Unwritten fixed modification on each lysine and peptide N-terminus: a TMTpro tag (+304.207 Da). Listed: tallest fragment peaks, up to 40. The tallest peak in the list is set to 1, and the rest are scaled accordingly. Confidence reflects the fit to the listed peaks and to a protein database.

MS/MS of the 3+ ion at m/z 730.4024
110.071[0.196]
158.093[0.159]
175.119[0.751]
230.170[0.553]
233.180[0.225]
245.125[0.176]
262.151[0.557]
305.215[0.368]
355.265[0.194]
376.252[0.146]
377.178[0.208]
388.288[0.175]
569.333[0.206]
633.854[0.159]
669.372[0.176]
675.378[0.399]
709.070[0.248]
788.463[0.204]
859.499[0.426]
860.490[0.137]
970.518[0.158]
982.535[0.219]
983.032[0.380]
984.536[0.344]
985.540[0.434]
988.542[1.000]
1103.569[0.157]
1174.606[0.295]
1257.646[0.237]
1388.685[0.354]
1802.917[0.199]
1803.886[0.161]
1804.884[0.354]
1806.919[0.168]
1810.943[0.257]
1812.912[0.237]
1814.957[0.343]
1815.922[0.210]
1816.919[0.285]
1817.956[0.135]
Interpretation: KMM(+15.99)ADEALGSGLVSR 0.55 / KM(+15.99)MADEALGSGLVSR 0.45
Protein match: Delta(3,5)-Delta(2,4)-dienoyl-CoA isomerase, mitochondrial (ECH1, Q13011); Location: 231-245; Organism: Homo sapiens
Peak labels (first sequence): 988.542 y10, 175.119 y1, 262.151 y2, 859.499 y9, 675.378 y7, 305.215 cleaved tag, 1388.685 y14-CH4SO, 1174.606 y12, 709.070 p-CH4SO+++, 1257.646 y13-CH4SO, 788.463 y8, 245.125 y2-NH3, 158.093 y1-NH3, 1103.569 y11

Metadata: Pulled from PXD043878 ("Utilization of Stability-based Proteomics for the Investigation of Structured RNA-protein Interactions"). Origin (species): Homo sapiens. Experimental condition: strain: LNCaP; material: nuclear lysate. Enzyme: trypsin. Peptides were fragmented with HCD and the spectra were recorded on Orbitrap Exploris 480.